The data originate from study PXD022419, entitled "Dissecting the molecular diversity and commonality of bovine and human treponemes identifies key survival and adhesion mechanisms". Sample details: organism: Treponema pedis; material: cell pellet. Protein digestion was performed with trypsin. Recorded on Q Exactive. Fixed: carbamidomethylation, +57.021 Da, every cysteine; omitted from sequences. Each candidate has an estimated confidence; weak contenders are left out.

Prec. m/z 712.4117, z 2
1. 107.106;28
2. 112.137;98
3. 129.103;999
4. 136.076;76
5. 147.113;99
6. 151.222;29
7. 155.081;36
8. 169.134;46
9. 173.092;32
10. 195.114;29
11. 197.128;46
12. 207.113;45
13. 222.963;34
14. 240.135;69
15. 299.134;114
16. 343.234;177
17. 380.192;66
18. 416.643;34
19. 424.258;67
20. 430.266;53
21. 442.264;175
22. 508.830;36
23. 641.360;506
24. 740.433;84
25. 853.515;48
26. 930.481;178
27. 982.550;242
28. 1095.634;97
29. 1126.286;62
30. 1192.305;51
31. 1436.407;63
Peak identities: 147.11 [y1+] | 343.23 [y3+] | 430.27 [y4+] | 641.36 [y6+] | 740.43 [y7+] | 853.52 [y8+] | 982.55 [y9+] | 1095.63 [y10+] | 442.26 [b4+] | 129.10 [y1-H2O+] | 424.26 [b4-H2O+] | 173.09 [a2+] | 169.13 [VP-CO internal] | 197.13 [VP internal] | 299.13 [PNS internal]
Peptide: AEKIELVPNSPVK
Probability correct: 99%
PTMs: none | Theoretical neutral mass: 1422.8082 Da | Cleavages seen: 8 of 12 | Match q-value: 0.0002 | From protein: Thioredoxin reductase (trxB, S6A3N3) | Observed mass: 1422.809 Da